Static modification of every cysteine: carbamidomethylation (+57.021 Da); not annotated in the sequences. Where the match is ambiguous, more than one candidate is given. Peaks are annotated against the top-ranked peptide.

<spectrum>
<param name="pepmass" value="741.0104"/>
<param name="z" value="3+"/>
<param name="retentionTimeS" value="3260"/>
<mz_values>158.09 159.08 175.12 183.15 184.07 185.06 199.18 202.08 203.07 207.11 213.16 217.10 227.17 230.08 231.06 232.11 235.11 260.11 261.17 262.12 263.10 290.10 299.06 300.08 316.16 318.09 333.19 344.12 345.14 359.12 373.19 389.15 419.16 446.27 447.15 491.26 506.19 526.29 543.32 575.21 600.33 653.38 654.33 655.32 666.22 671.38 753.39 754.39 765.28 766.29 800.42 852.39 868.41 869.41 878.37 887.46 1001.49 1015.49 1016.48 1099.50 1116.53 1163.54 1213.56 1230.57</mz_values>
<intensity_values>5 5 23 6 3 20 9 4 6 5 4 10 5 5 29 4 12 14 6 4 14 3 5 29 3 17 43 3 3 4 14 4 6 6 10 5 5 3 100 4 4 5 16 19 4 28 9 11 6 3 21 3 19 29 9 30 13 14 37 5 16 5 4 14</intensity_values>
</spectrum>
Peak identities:
175.12 → y1
333.19 → y3
446.27 → y4
543.32 → y5
671.38 → y6
800.42 → y7
887.46 → y8
1001.49 → y9
1116.53 → y10
1230.57 → y11
263.10 → b2
506.19 → b5
666.22 → b6
878.37 → b8
158.09 → y1-NH3
316.16 → y3-NH3
526.29 → y5-NH3
653.38 → y6-H2O
1099.50 → y10-NH3
235.11 → a2
159.08 → internal-GT
184.07 → internal-NS-H2O
199.18 → internal-LL-CO
202.08 → internal-NS
213.16 → internal-VL
227.17 → internal-LL
230.08 → internal-NN(+0.98)
232.11 → internal-CV-CO
260.11 → internal-CV
344.12 → internal-NN(+0.98)N
345.14 → internal-SEQ
373.19 → internal-CVL
First choice: FDGN(+0.98)ACVLLNN(+0.98)NSEQPIGTR (fairly confident)
PTMs: deamidation on N4 and deamidation on N11
Theoretical neutral mass: 2220.0117 Da
Mass error: -1.1 ppm
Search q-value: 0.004
From protein: Large ribosomal subunit protein uL14 (rplN, P0ADY5)
Species: Escherichia coli
Measured neutral mass: 2220.009 Da
Order taken from the database: F1-D2, G3-A5, V7-L8, G18-T19

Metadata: The biological source of the sample is Escherichia coli. The sample: run type: fraction series; material: cells; pool: peptides of all growth temperatures (37°C and 42°C); extract: high pH reversed-phase peptide fraction. Cleaved with trypsin. The peptides were measured on Q Exactive.